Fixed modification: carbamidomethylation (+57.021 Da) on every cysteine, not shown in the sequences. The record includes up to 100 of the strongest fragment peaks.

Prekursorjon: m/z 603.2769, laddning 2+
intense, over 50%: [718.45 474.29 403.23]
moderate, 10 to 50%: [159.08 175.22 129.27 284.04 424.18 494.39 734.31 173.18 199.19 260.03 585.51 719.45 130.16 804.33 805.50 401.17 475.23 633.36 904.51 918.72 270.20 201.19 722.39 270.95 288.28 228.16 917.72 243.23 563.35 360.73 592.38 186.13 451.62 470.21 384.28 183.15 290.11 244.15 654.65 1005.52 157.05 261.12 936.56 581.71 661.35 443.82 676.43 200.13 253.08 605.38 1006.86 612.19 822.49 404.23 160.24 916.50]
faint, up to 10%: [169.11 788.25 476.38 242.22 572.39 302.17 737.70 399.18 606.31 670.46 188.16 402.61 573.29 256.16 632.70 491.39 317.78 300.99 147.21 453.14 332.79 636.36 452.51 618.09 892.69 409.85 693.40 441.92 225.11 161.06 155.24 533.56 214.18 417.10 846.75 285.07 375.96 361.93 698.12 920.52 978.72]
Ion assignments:
ion	m/z
y1	175.22
y2	290.11
y3	403.23
y4	474.29
y6	718.45
y7	904.51
y8	1005.52
b2	201.19
b3	302.17
b8	916.50
b2-18	183.15
b4-18	470.21
a2	173.18
immonium W	159.08
y3 13C	404.23
y4 13C	475.23
y6 13C	719.45
Proposed peptide: EATWDEALDR
Estimated confidence: 99%
Runners-up: n/a
Modified residues: none | Formula: C51H76N14O20 | Explained intensity: 32% | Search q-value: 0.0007 | Neutral mass: 1204.539 Da | Stretches of unproven order: E1-A2, D5-E6

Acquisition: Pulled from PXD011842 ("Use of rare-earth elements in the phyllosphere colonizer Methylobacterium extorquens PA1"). The biological material was derived from Methylorubrum extorquens PA1. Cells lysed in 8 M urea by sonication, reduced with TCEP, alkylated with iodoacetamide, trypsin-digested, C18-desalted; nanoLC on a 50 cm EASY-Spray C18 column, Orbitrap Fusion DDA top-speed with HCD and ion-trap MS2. Sample conditions: strain: PA1; material: bacterial cells. The digestion used trypsin. The instrument in this experiment was Orbitrap Fusion; ions were fragmented by HCD. Fragments were measured at unit resolution, so match them within 0.5 m/z.